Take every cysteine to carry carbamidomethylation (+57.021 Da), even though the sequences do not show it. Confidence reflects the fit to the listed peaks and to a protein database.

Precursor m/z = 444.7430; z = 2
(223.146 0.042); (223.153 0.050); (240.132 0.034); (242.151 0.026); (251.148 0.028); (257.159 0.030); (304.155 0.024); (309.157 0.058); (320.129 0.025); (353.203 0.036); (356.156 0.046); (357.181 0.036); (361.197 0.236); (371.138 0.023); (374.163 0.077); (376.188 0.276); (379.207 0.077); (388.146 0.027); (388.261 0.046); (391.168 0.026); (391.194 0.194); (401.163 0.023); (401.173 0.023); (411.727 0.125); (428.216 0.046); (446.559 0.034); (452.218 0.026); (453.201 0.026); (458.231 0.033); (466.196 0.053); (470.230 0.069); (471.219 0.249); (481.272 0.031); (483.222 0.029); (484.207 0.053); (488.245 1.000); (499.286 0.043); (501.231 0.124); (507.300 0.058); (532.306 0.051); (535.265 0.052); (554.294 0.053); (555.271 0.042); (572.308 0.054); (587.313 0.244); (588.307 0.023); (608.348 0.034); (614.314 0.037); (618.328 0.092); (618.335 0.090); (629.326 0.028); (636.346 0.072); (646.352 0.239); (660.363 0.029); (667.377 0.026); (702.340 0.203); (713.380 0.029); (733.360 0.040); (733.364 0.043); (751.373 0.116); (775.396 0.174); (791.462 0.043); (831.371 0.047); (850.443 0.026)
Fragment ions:
mz,ion
646.352,y6
775.396,y7
501.231,b5
484.207,b5-NH3
532.306,y5
388.261,y3
614.314,b6
357.181,b3
257.159,y2-H2O
483.222,b5-H2O
629.326,y6-NH3
Best hit: IENGSLQK, probability 98%
Elemental formula: C37H65N11O14
Error: +0.2 ppm
Bond coverage: 5 of 7
Source protein: ATP synthase subunit delta (atpH, B8H5I3)
Observed mass: 887.471 Da
Order taken from the database: G4-S5, Q7-K8

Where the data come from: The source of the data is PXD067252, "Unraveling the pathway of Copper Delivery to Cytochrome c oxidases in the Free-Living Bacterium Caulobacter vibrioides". Organism of origin: Caulobacter vibrioides NA1000. Proteins were cut into peptides with trypsin. MS instrument: timsTOF Pro.